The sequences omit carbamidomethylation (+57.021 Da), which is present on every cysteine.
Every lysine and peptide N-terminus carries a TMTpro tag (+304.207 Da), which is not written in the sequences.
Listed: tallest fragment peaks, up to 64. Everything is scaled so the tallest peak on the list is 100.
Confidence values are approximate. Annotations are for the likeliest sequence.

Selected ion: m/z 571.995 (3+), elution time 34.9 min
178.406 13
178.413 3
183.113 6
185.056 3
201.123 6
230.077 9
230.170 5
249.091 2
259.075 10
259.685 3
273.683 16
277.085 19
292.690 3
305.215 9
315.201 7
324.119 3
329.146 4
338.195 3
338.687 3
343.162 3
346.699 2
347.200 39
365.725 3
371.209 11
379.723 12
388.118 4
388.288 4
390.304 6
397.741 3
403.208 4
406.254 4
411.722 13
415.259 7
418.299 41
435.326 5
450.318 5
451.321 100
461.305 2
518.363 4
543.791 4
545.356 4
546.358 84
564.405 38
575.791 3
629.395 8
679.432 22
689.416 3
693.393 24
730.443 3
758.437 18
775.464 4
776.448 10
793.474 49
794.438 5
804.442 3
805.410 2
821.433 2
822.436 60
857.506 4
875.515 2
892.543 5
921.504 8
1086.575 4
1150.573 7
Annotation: 451.321 y1, 546.358 b2, 822.436 b4, 793.474 y4, 418.299 b1, 564.405 y2, 693.393 b3, 679.432 y3, 277.085 int(M[Oxidation]E), 758.437 b4-CH4SO, 259.075 int(M[Oxidation]E-H2O), 776.448 y4-NH3, 305.215 intact tag, 230.077 int(ND), 921.504 b5, 629.395 b3-CH4SO, 1150.573 b7, 390.304 a1, 892.543 y5, 794.438 a4, 329.146 int(VND), 518.363 a2, 1086.575 b7-CH4SO, 857.506 b5-CH4SO, 775.464 y4-H2O, 343.162 int(EVN), 249.091 int(M[Oxidation]E-CO), 805.410 b4-NH3, 875.515 y5-NH3
Interpretation: LQM[Oxidation]EVNDIK - near certain
Chemical formula: C62[13C]14H130N14[15N]4O23S | Monoisotopic mass: 1712.9628 Da | Matched intensity: 72% | Bonds covered: 8 of 8 | Neutral mass: 1712.963 Da

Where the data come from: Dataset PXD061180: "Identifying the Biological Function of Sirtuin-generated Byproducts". Sampled organism(s): Homo sapiens. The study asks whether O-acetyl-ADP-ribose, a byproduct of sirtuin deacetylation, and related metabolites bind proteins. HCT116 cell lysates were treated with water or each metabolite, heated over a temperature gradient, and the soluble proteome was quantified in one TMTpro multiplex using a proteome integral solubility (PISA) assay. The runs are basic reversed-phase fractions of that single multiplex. Experimental condition: strain: HCT116; material: cell lysate; extract: soluble fraction after 48-58 °C heat gradient; multiplexed treatments: water control, O-acetyl-ADP-ribose, ADP-ribose, nicotinamide, NAD, AMP (1 mM each). enzyme=trypsin. Instrument and fragmentation method: Orbitrap Fusion Lumos, HCD.